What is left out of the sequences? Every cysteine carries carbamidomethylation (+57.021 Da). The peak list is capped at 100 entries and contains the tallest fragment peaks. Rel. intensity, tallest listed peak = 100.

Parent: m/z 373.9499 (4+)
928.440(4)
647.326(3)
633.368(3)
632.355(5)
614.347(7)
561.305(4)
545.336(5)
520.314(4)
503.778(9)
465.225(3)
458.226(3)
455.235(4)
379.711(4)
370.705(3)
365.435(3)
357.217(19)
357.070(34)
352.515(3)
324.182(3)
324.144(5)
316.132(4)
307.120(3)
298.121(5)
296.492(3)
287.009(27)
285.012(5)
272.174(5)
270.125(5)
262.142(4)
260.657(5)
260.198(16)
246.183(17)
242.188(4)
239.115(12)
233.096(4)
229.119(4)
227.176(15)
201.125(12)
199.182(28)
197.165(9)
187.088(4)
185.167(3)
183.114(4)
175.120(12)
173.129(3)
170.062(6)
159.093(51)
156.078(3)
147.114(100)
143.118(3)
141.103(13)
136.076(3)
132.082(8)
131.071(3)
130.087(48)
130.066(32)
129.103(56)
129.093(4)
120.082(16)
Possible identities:
1. KLWHTHEWEVK (prob. 99%)
Mods: none
Calculated monoisotopic mass: 1491.7623 Da
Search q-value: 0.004
Protein's organism: Arabidopsis thaliana
Neutral mass: 1491.770 Da
Residues whose order the peaks leave open: K1-L2, W3-E7, W8-E9
Assigned peaks:
mz,ion
129.10,y1-H2O
130.09,y1-NH3
147.11,y1
159.09,imm(W)
242.19,b2
246.18,y2
357.22,y3-H2O
458.23,b7-NH3^2
561.31,y4

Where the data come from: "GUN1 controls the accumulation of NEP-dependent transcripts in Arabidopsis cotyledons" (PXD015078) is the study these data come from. Organism: Arabidopsis thaliana. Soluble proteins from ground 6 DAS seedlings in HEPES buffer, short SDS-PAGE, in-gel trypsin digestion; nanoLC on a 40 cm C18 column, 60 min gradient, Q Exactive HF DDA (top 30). Sample details: strain: Col-0; genotype: wild type; material: seedlings (cotyledons); treatment: lincomycin; time: 6 days after sowing; extract: soluble protein fraction. For digestion, trypsin was used.